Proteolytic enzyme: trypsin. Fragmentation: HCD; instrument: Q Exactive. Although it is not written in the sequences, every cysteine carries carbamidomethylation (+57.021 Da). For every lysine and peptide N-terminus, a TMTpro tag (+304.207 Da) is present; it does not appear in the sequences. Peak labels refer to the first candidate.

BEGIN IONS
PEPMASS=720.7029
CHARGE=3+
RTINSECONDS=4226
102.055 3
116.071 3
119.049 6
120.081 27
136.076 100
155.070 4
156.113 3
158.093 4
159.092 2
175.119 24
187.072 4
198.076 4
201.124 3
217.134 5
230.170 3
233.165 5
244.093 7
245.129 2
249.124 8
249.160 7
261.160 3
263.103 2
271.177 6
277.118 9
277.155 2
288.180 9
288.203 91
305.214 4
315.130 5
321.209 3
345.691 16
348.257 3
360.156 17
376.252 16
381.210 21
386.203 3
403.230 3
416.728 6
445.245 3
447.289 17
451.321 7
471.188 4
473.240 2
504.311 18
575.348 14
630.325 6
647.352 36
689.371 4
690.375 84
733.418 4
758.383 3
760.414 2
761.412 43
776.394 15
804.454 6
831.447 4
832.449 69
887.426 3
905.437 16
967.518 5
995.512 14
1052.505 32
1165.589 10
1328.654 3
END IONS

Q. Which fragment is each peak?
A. 175.119 [y1], 288.203 [y2], 403.230 [y3], 647.352 [y5], 776.394 [y6], 905.437 [y7], 1052.505 [y8], 1165.589 [y9], 1328.654 [y10], 376.252 [b1], 447.289 [b2], 504.311 [b3], 575.348 [b4], 690.375 [b5], 761.412 [b6], 832.449 [b7], 995.512 [b8], 158.093 [y1-NH3], 271.177 [y2-NH3], 386.203 [y3-NH3], 630.325 [y5-NH3], 758.383 [y6-H2O], 887.426 [y7-H2O], 348.257 [a1], 733.418 [a6], 804.454 [a7], 967.518 [a8], 187.072 [AD internal], 217.134 [PF-CO internal], 233.165 [IF-CO internal], 244.093 [GAD internal], 245.129 [PF internal], 249.124 [FE-CO internal], 249.160 [YI-CO internal], 261.160 [IF internal], 263.103 [FD internal], 277.118 [FE internal], 277.155 [YI internal], 315.130 [AGAD internal], 360.156 [PFD internal], 473.240 [PFDI internal], 102.055 [imm E], 120.081 [imm F], 136.076 [imm Y], 305.214 [whole tag]

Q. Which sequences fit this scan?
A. AAGADAAYIFEEPFDIR
ID confidence: confident

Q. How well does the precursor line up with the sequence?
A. The error is +0.4 ppm relative to the theoretical m/z of 720.7026.

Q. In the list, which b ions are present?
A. b1, b2, b3, b4, b5, b6, b7 and b8.

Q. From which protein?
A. ATP-dependent 6-phosphofructokinase, platelet type (PFKP, Q01813), residues 597 to 613.